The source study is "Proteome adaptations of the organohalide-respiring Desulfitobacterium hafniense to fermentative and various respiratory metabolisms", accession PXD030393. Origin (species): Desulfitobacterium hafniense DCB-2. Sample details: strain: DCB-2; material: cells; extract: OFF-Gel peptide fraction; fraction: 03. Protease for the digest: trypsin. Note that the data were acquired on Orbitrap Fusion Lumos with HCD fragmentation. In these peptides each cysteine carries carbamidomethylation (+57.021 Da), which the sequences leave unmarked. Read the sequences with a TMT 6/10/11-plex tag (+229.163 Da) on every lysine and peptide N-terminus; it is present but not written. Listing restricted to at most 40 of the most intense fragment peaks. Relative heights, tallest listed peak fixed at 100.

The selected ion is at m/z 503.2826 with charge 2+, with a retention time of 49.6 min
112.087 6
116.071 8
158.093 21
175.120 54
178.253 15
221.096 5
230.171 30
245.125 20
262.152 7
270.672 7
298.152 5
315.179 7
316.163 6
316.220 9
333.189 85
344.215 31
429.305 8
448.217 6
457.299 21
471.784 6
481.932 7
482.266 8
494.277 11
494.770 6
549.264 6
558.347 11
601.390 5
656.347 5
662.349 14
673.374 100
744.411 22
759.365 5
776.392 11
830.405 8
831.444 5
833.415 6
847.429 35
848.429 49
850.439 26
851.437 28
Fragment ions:
Imm-R-NH3	112.087
y1-NH3	158.093
y1	175.120
tag ion	230.171
y2-NH3	245.125
y2	262.152
y3-H2O	315.179
y3-NH3	316.163
a1	316.220
y3	333.189
b1	344.215
a2	429.305
y4	448.217
b2	457.299
p-H2O^2	494.277
p-NH3^2	494.770
y5	549.264
b3	558.347
b4-NH3	656.347
y6	662.349
b4	673.374
b5	744.411
b6	831.444
Top candidate: NLTDASR - secure
Mods: only the fixed ones; Chemical formula: C38[13C]4H73N12[15N]O15; Bond coverage: 6 of 6; Protein match: DNA polymerase III subunit alpha (Dhaf_2410, B8FTK4); Position in protein: 228-234; Organism: Desulfitobacterium hafniense; Order taken from the database: none